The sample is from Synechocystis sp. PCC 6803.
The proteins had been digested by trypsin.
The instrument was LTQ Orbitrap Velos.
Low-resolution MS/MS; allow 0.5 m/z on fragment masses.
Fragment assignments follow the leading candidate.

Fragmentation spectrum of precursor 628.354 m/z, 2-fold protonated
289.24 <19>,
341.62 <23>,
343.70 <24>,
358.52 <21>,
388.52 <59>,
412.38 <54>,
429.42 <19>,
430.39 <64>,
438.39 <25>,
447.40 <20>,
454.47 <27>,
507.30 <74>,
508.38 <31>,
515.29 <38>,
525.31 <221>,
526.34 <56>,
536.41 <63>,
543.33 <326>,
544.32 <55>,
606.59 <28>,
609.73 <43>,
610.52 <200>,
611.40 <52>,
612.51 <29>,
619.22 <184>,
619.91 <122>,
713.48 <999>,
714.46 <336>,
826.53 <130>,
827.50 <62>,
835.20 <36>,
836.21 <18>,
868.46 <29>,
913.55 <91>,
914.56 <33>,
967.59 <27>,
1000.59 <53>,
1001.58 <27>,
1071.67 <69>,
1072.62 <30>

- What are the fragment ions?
  289.24 y(2) +NR, 713.48 y(6), 826.53 y(7) +L, 913.55 y(8) +S, 1000.59 y(9) +S, 1071.67 y(10) +A, 536.41 y(10) 2+, 430.39 b(5), 543.33 b(6) +L, 868.46 b(9) +PEV, 967.59 b(10) +V, 412.38 b(5)-H2O, 525.31 b(6)-H2O, 619.22 precursor-H2O 2+, 526.34 b(6)-H2O 13C, 544.32 b(6) 13C, 714.46 y(6) 13C, 827.50 y(7) 13C, 914.56 y(8) 13C, 1001.58 y(9) 13C, 1072.62 y(10) 13C

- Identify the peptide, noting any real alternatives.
  IAASSLPEVVNR
Conf.: 99%

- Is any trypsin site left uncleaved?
  No site was missed.

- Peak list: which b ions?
  b5, b6, b9 and b10.

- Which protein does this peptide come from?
  Cation or drug efflux system protein (slr0369, Q55584), residues 117 to 128.